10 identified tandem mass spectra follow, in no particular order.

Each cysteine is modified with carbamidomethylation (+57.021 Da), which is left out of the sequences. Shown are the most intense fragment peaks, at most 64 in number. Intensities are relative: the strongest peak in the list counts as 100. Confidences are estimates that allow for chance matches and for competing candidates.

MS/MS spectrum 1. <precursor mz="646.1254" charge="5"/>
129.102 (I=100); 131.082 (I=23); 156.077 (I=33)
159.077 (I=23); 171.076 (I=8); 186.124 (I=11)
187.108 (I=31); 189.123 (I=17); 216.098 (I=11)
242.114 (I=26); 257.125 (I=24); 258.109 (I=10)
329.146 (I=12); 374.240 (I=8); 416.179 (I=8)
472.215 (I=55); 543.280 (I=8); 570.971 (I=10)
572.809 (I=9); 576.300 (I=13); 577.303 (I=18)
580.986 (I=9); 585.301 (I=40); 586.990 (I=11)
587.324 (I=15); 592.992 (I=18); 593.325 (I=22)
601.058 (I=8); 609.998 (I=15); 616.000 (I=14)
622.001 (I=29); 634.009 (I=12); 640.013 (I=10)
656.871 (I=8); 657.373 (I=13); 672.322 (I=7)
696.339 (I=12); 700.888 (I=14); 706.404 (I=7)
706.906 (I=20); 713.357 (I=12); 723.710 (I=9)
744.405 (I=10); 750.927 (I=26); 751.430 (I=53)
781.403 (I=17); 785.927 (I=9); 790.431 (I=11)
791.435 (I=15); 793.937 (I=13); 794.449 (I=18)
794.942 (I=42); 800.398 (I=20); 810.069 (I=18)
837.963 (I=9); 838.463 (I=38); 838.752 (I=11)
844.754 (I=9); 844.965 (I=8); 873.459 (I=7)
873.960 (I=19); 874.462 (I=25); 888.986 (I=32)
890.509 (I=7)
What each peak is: {"y1 +H": 156.077, "y2 +T": 257.125, "y4 +SQ": 472.215, "y5 +L": 585.301, "y6 +Q": 713.357, "y7 +S": 800.398, "b5": 543.280, "b6 +E": 672.322, "b19^3": 723.710, "b22^3 +EES": 838.752, "y6-NH3": 696.339, "a2": 187.108}
Possible sequences:
  DVKAEEKNSTLEQDKPKVEEESQLSQTH [90%]
Molecular formula: C134H220N38O54 | Calculated monoisotopic mass: 3225.5637 Da | Precursor error: +8.3 ppm | Bonds covered: 9 of 27 | Protein match: Biorientation of chromosomes in cell division protein 1-like 1 isoform X1 (LOC113494958, A0A7E5VM79)

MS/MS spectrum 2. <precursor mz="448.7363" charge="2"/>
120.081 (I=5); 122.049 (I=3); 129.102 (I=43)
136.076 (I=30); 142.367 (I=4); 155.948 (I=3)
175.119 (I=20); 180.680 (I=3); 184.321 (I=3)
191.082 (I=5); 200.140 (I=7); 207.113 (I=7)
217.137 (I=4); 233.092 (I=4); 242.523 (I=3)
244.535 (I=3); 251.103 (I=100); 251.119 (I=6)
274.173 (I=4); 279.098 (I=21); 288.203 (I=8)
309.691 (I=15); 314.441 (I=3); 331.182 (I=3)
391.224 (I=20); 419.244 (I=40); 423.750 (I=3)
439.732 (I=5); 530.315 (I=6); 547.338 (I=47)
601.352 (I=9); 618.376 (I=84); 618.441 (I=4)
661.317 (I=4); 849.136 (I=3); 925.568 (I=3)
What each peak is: {"y1 +R": 175.119, "y2 +I": 288.203, "y3 +M": 419.244, "y4 +K": 547.338, "y4^2": 274.173, "y5 +A": 618.376, "y5^2": 309.691, "y6^2 +Y": 391.224, "b2 +DY": 279.098, "y4-NH3": 530.315, "y5-NH3": 601.352, "a2": 251.103, "precursor-H2O^2": 439.732, "internal AK": 200.140, "internal AKM": 331.182, "imm(Y)": 136.076}
Possible sequences:
  DYAKMIR [99%]
Molecular formula: C39H65N11O11S | Calculated monoisotopic mass: 895.4586 Da | Precursor error: -0.6 ppm | Bonds covered: 6 of 6 | Protein match: RE1-silencing transcription factor-like isoform X4 (LOC113493546, A0A7E5VGK3)

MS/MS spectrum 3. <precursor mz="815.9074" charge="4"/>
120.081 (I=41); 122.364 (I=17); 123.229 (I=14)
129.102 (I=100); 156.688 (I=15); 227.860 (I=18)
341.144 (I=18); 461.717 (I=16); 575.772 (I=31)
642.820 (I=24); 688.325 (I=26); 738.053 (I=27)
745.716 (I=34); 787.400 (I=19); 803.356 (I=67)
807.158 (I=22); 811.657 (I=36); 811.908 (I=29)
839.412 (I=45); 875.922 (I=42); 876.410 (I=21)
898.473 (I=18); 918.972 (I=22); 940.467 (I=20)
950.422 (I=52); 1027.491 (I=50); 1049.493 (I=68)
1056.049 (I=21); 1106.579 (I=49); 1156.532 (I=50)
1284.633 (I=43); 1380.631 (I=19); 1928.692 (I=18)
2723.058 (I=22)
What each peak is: {"y8": 839.412, "y9 +T": 940.467, "y10 +S": 1027.491, "y11 +E": 1156.532, "y12 +K": 1284.633, "y12^2": 642.820, "y19^2": 1056.049, "y20^2 +T": 1106.579, "y20^3": 738.053, "b6": 688.325, "b7 +D": 803.356, "b8 +F": 950.422, "b9 +V": 1049.493, "b10^2 +T": 575.772, "b12 +TE": 1380.631, "b15^2 +KQN": 875.922, "y1-H2O": 129.102, "precursor-NH3^4": 811.657, "imm(F)": 120.081, "precursor-NH3^4 isotope": 811.908}
Possible sequences:
  DVRDTTDFVTTEKQNLIKESTSSTTSQTK [90%]
Molecular formula: C135H226N38O55 | Calculated monoisotopic mass: 3259.6056 Da | Precursor error: -1.6 ppm | Bonds covered: 12 of 28 | Protein match: Titin isoform X1 (LOC113495447, A0A7E5VNR1)

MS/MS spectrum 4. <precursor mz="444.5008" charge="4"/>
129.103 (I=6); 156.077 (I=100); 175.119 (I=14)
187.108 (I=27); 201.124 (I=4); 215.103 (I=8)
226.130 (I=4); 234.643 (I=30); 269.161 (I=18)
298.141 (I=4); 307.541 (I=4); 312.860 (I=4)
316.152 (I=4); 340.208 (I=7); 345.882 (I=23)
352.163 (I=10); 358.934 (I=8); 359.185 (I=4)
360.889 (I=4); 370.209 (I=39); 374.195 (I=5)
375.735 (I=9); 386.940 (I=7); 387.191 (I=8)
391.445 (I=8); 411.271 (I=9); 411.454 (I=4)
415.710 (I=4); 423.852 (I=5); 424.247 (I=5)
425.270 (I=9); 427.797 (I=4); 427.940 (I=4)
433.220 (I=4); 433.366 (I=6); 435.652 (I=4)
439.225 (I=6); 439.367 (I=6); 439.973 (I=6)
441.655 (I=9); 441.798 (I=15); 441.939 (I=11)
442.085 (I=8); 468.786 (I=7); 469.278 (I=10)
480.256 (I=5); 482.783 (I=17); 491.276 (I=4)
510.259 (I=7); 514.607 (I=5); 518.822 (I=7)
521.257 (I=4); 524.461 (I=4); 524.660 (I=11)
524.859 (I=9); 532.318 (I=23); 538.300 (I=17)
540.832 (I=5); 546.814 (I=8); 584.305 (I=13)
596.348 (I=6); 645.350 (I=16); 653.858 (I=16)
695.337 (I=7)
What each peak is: {"y1 +H": 156.077, "y2 +L": 269.161, "y3 +T": 370.209, "y4 +V": 469.278, "y5 +D": 584.305, "b2 +DV": 215.103, "b3 +H": 352.163, "b4 +K": 480.256, "b8^2": 482.783, "b9^2 +V": 532.318, "b10^2 +Q": 596.348, "b11^2 +D": 653.858, "y6-NH3": 695.337, "b7-H2O^2": 424.247, "b11-NH3^2": 645.350, "a2": 187.108, "internal VT": 201.124, "internal DVT-H2O": 298.141, "internal DVT": 316.152}
Possible sequences:
  DVHKKKEVVQDVTLH [99%]
Molecular formula: C78H131N23O24 | Calculated monoisotopic mass: 1773.9737 Da | Precursor error: +0.2 ppm | Bonds covered: 10 of 14 | Protein match: RuvB-like helicase (LOC113495045, A0A7E5VM91)

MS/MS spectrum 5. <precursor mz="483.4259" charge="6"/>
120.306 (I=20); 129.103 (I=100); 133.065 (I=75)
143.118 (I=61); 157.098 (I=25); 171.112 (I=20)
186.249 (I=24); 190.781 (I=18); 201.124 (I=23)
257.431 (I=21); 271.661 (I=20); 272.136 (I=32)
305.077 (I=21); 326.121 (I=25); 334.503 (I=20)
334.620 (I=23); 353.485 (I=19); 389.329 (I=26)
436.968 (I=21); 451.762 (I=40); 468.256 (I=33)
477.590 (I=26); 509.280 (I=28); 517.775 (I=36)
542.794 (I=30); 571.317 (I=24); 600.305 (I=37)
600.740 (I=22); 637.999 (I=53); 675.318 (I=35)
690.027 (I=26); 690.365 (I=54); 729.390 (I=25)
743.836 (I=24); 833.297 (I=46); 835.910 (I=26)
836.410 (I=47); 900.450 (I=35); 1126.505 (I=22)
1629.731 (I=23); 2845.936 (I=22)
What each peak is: {"y8^2": 451.762, "y9^2 +D": 509.280, "y12^2 +CGD": 675.318, "y13^2 +H": 743.836, "y15^2 +AI": 835.910, "y16^3 +K": 600.305, "y17^3 +L": 637.999, "y19^3 +GV": 690.027, "b2 +DR": 272.136, "b7": 729.390, "y1-H2O": 129.103, "b4-H2O": 468.256, "y19^3 isotope": 690.365, "y15^2 isotope": 836.410}
Possible sequences:
  DRITTAAVGVLKAIHCGDDGDRGRITK [90%]
Molecular formula: C120H207N41O40S | Calculated monoisotopic mass: 2894.5145 Da | Precursor error: -0.9 ppm | Bonds covered: 10 of 26 | Protein match: Uncharacterized protein LOC113496134 (LOC113496134, A0A7E5VRY9)

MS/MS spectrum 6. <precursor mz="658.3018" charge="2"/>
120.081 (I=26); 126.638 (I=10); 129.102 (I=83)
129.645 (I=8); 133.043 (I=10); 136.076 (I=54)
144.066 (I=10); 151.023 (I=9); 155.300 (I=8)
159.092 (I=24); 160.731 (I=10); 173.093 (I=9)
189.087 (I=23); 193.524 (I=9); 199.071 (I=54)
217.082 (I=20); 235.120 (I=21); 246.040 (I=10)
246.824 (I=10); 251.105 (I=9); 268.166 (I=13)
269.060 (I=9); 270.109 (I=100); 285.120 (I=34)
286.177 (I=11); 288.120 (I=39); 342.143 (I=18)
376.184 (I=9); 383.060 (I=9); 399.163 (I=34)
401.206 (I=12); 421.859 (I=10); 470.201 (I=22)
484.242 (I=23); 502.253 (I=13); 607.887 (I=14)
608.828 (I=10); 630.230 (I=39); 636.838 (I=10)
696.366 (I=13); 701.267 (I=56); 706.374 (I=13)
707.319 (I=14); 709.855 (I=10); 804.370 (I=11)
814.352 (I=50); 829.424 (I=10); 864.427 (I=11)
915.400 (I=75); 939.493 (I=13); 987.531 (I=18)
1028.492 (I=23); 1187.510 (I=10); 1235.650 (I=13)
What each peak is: {"y2 +HE": 285.120, "y3 +G": 342.143, "y4 +G": 399.163, "y5 +A": 470.201, "y6 +C": 630.230, "y7 +A": 701.267, "y8 +L": 814.352, "y9 +T": 915.400, "y10 +L": 1028.492, "b2 +DT": 217.082, "b3 +A": 288.120, "b4 +L": 401.206, "b5 +T": 502.253, "b2-H2O": 199.071, "b3-H2O": 270.109, "b5-H2O": 484.242, "a2": 189.087, "internal TA": 173.093, "internal TAL-H2O": 268.166, "internal TAL": 286.177, "imm(C(cam))": 133.043}
Possible sequences:
  DTALTLACAGGHE [99%]
Molecular formula: C53H86N16O21S | Calculated monoisotopic mass: 1314.5874 Da | Precursor error: +1.2 ppm | Bonds covered: 10 of 12 | Protein match: Ankyrin repeat domain-containing protein 17 isoform X1 (LOC113496677, A0A7E5VUF2)

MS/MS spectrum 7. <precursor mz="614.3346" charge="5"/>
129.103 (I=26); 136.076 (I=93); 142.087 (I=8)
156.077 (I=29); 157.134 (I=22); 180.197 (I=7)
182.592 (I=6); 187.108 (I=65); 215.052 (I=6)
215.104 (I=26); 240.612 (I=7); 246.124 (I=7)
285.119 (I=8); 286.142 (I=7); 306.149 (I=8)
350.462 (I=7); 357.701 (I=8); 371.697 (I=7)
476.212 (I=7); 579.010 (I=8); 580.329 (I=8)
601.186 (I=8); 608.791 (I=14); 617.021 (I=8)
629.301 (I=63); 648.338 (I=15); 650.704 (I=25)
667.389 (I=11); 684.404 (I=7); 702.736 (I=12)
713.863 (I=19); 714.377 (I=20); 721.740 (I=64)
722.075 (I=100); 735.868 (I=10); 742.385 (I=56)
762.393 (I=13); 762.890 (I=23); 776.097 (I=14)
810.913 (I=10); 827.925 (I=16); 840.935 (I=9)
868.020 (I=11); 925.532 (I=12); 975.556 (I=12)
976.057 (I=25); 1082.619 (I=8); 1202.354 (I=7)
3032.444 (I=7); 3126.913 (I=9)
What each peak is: {"y1 +H": 156.077, "y2 +E": 285.119, "y15^3": 617.021, "y16^2 +T": 975.556, "y16^3": 650.704, "y18^3 +GV": 702.736, "y19^3 +G": 721.740, "y20^3 +Y": 776.097, "b6": 629.301, "b7 +I": 742.385, "b7^2": 371.697, "b6-H2O^2": 306.149, "imm(Y)": 136.076, "y19^3 isotope": 722.075, "y16^2 isotope": 976.057}
Possible sequences:
  DARGTQIYGGVTDIQKRLVGHYLLKEH [90%]
Molecular formula: C136H219N41O40 | Calculated monoisotopic mass: 3066.6363 Da | Precursor error: +0.1 ppm | Bonds covered: 8 of 26 | Protein match: Short-chain specific acyl-CoA dehydrogenase, mitochondrial (LOC113494744, A0A7E5VL30)

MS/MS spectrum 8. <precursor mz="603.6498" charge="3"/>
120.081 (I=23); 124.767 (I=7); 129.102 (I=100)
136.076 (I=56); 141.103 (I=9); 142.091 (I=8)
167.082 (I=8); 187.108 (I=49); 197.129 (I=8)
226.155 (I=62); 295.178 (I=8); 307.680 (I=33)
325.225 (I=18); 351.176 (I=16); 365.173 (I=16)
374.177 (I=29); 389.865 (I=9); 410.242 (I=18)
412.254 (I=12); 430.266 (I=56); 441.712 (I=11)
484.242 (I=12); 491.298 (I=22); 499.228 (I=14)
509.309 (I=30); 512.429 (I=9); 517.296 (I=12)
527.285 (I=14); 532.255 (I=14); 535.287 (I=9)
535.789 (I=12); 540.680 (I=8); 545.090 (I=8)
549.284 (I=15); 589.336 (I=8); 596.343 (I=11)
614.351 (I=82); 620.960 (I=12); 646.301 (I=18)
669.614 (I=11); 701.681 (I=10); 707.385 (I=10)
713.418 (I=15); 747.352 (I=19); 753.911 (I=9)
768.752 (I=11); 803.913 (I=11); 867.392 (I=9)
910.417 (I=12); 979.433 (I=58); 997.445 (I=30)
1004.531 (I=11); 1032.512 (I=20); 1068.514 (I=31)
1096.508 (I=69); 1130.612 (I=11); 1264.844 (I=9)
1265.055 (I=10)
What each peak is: {"y4": 430.266, "y5 +S": 517.296, "y6 +P": 614.351, "y6^2": 307.680, "y7 +V": 713.418, "b4": 532.255, "b5 +N": 646.301, "b6 +T": 747.352, "b6^2": 374.177, "b7 +Y": 910.417, "b8 +S": 997.445, "b8^2": 499.228, "b9 +V": 1096.508, "y2-H2O": 187.108, "y4-H2O": 412.254, "y6-H2O": 596.343, "b6-H2O^2": 365.173, "b8-H2O": 979.433, "b9-CH4SO": 1032.512, "a9": 1068.514, "internal VP": 197.129, "internal PK": 226.155, "internal PKV": 325.225, "internal PSPK": 410.242, "internal PSPKV": 509.309, "imm(Y)": 136.076}
Possible sequences:
  DRIM[+15.9949]NTYSVVPSPKVS [90%]
Molecular formula: C78H129N21O26S | Calculated monoisotopic mass: 1807.9138 Da | Precursor error: +7.6 ppm | Bonds covered: 9 of 15

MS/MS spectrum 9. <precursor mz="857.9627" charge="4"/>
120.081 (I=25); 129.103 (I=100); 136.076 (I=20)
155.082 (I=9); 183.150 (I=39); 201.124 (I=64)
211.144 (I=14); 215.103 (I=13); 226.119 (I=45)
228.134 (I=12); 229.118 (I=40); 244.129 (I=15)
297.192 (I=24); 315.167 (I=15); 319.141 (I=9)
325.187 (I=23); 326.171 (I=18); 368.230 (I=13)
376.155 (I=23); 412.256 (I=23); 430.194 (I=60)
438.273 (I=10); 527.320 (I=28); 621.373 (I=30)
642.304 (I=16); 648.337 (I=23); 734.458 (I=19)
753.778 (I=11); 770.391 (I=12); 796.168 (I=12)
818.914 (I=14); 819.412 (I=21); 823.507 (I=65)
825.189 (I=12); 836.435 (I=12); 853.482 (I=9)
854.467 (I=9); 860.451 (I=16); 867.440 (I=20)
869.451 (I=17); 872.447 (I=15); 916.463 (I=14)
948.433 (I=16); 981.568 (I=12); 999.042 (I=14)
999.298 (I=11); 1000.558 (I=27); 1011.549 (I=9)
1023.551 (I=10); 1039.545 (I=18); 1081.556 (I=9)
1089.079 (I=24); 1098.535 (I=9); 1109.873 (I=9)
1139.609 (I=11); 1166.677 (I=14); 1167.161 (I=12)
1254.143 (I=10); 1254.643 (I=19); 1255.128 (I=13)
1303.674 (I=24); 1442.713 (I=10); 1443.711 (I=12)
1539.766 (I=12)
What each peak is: {"y5": 527.320, "y8 +PAK": 823.507, "y8^2": 412.256, "y17^2": 853.482, "y19^2 +QK": 981.568, "y29^3": 1000.558, "b2 +DK": 244.129, "b3 +A": 315.167, "b4 +D": 430.194, "b10": 1098.535, "b12^2 +NA": 642.304, "b24^2": 1254.143, "b24^3": 836.435, "b25^2 +V": 1303.674, "b25^3": 869.451, "b2-H2O": 226.119, "b20-NH3^2": 1081.556, "internal AGV": 228.134, "internal PAK": 297.192, "internal PQV": 325.187, "internal PQVL": 438.273, "internal PAKPQV": 621.373, "b24^2 isotope": 1254.643}
Possible sequences:
  DKADPGWQTVNAALQKLGREEAAGVPAKPQVLA [90%]
Molecular formula: C151H246N44O47 | Calculated monoisotopic mass: 3427.8212 Da | Precursor error: +0.1 ppm | Bonds covered: 10 of 32 | Protein match: Protein PTCD3 homolog, mitochondrial-like (LOC113508484, A0A7E5X4M0)

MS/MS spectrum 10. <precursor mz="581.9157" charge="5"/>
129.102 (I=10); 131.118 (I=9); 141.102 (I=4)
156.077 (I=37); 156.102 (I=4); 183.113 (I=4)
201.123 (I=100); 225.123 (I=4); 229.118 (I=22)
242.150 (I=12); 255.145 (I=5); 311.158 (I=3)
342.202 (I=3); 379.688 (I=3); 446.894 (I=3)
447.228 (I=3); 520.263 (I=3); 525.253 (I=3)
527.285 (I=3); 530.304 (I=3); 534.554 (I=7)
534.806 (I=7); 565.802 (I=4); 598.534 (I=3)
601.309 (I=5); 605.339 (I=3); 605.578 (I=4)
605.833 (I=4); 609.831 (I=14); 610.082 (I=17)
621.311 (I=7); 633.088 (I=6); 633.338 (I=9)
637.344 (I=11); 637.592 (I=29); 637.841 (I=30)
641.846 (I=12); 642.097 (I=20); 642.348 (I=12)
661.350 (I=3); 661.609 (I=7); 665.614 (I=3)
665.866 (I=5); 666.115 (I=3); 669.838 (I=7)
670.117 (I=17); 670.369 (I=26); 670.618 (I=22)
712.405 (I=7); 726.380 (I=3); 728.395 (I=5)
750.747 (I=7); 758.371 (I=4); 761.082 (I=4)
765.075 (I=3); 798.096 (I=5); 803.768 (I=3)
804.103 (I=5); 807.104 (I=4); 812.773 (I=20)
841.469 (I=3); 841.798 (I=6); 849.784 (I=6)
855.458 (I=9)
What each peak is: {"y1 +H": 156.077, "y2 +V": 255.145, "y4 +HQ": 520.263, "y5 +T": 621.311, "y5^2": 311.158, "y6 +H": 758.371, "y6^2": 379.688, "y10^2": 601.309, "y11^2 +H": 669.838, "y11^3": 446.894, "y12^2 +I": 726.380, "y13^3 +K": 527.285, "y18^3": 712.405, "y19^3 +D": 750.747, "y20^3 +W": 812.773, "y21^3 +Q": 855.458, "b2 +DI": 229.118, "b3 +I": 342.202, "b21^3": 841.798, "a2": 201.123, "internal IQ": 242.150, "y11^3 isotope": 447.228}
Possible sequences:
  DIIQWDLRTGKKIHSVKEHTHQVH [99%]
Molecular formula: C129H205N41O36 | Calculated monoisotopic mass: 2904.5471 Da | Precursor error: -1.7 ppm | Bonds covered: 15 of 23 | Protein match: Eukaryotic translation initiation factor 3 subunit I (LOC113494477, A0A7E5VK21)

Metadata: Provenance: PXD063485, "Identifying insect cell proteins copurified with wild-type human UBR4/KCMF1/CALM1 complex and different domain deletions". The specimen is from Trichoplusia ni. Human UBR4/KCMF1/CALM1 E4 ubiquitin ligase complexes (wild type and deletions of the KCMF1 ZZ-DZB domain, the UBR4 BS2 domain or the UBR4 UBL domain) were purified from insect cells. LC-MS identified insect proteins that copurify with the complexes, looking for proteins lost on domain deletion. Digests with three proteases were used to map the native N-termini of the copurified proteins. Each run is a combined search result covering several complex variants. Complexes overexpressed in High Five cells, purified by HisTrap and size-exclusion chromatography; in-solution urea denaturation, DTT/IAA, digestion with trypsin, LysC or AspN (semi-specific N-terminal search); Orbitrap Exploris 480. Experimental condition: strain: High Five cells; material: purified recombinant human UBR4/KCMF1/CALM1 complex with copurified insect proteins; extract: HisTrap affinity and size-exclusion purification. Digestion enzyme: Asp-N. Fragment spectra were generated by HCD and measured on Orbitrap Exploris 480.